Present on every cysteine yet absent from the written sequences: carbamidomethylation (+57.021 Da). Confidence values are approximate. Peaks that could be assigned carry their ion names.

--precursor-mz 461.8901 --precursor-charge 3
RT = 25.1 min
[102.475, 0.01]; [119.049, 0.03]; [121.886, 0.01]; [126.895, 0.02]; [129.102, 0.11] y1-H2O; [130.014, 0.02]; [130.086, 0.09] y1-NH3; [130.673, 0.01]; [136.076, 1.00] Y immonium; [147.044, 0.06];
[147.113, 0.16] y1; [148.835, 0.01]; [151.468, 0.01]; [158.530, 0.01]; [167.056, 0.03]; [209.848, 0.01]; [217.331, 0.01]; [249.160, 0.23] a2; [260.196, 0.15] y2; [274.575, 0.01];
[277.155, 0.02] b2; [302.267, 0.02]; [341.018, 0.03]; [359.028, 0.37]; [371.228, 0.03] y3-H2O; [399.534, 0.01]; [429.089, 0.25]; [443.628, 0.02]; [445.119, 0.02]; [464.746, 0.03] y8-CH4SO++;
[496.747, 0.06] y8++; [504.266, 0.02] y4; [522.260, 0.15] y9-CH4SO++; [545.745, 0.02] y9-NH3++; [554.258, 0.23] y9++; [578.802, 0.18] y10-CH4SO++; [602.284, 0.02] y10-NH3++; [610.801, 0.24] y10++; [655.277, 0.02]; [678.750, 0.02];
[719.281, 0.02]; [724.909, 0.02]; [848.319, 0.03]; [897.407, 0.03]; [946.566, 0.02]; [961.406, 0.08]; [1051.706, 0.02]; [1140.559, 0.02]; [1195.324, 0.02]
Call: YLDRNAM[Oxidation]DELK
Posterior probability: 99%
Elemental formula: C58H94N16O21S | Calculated monoisotopic mass: 1382.6500 Da | Share of listed intensity explained: 69% | Bonds covered: 6 of 10 | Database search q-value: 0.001 | Taxon: Synechocystis sp. | Residues whose order the peaks leave open: R4-M7, D8-E9

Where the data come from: The sample was taken from Synechocystis sp. PCC 6803 substr. GT-I. Recorded for this sample: strain: PCC 6803 substrain GT-I; material: cells; medium: BG-11; setting: turbidostat photobioreactor, artificial day-night light regime, 7% CO2. The digest was prepared with trypsin. Note that the data were acquired on Q Exactive HF with HCD fragmentation.